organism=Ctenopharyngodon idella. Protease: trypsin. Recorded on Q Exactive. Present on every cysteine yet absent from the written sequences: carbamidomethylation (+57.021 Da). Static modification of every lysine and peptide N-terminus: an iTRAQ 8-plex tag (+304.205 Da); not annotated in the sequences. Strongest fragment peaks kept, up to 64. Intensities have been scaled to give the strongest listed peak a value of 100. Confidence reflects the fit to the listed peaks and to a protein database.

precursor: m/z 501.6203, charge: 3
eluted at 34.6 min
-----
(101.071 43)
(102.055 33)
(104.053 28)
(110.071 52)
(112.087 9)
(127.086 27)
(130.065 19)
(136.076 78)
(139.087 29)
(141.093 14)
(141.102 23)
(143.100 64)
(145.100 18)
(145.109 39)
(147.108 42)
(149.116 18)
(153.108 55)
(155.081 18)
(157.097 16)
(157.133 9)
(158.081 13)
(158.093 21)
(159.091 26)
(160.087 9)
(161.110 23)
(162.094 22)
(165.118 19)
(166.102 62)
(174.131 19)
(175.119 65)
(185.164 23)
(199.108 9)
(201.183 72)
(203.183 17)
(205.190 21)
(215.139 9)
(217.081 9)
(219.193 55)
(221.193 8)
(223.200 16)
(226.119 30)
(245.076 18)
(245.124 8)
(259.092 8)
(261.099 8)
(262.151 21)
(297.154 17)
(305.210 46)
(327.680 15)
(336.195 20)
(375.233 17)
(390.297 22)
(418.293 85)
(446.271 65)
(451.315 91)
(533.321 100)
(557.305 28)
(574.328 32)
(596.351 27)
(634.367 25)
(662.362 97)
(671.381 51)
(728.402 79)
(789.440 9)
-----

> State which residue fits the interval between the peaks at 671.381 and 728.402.
Observed 57.021, residue mass 57.021, matched to glycine (G).

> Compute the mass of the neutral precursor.
By the relation M = (m/z − 1.00728) × 3, M is 1501.839 Da.

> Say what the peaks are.
101.071 = Q immonium; 102.055 = E immonium; 112.087 = R-NH3 immonium; 158.093 = y1-NH3; 175.119 = y1; 245.124 = y2-NH3; 262.151 = y2; 297.154 = int(PQA); 305.210 = whole tag; 327.680 = y6-NH3^2; 336.195 = y6^2; 375.233 = y3; 390.297 = a1; 418.293 = b1; 446.271 = y4; 533.321 = b2; 557.305 = y5-NH3; 574.328 = y5; 634.367 = a3; 662.362 = b3; 671.381 = y6; 728.402 = y7

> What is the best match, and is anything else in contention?
IDEIGPQALSR [firm, 99%]

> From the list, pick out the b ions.
b1, b2 and b3.

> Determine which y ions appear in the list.
y1, y2, y3, y4, y5, y6 and y7.